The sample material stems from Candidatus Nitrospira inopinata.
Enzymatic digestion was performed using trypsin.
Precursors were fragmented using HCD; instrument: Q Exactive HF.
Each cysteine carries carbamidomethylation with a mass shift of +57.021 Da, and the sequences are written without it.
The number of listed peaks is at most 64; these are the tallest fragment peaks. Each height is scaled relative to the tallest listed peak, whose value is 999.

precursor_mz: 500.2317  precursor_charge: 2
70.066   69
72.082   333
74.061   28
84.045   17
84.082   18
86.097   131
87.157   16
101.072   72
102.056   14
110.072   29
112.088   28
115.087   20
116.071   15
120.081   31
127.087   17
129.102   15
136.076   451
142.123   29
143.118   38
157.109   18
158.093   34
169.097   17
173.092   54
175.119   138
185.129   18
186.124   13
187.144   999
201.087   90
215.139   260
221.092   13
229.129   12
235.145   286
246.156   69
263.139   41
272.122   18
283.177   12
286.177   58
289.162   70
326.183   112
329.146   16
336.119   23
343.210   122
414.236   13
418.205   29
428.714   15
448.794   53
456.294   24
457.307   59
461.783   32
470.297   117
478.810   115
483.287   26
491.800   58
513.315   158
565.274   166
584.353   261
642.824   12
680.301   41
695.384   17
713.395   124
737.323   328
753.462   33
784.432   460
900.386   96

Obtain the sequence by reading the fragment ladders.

At charge 2+, a precursor m/z of 500.2317 gives a neutral mass of 998.449 Da.

The y ladder begins at 19.018 (water plus a proton) and is read from the C-terminus:
y1 175.119: +156.101 = R
y? 289.162: +114.043 = tentatively N, or G + G
y? 418.205: +129.043 = E
y? 565.274: +147.069 = F
y? 680.301: +115.027 = D
y? 737.323: +57.022 = G
y? 900.386: +163.063 = Y
Last y ion to MH+: 99.07 = V

What the steps support is VYGDFE<114.043>R; they leave the rest open.

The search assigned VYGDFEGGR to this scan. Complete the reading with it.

GG accounts for the 114.043 gap (calc. 114.043).
Total: 998.446 Da calculated, 998.449 Da from the precursor.

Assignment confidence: very high
Fragment annotation: 136.076 -> imm Y | 72.082 -> imm V | 737.323 -> y(7) | 235.145 -> a(2) | 565.274 -> y(5) | 175.119 -> y(1) | 900.386 -> y(8) | 289.162 -> y(3) | 263.139 -> b(2) | 680.301 -> y(6) | 158.093 -> y(1)-NH3 | 120.081 -> imm F | 418.205 -> y(4) | 112.088 -> imm R-NH3 | 336.119 -> internal YGD | 157.109 -> y(1)-H2O | 84.045 -> imm E-H2O | 102.056 -> imm E
Further peaks fit a co-eluting peptide: TIAEAGIPAR, 2+, precursor 499.79. Ions: 215.139 -> b(2) | 246.156 -> y(2) | 286.177 -> b(3) | 343.210 -> y(3) | 456.294 -> y(4) | 513.315 -> y(5) | 584.353 -> y(6) | 713.395 -> y(7) | 784.432 -> y(8)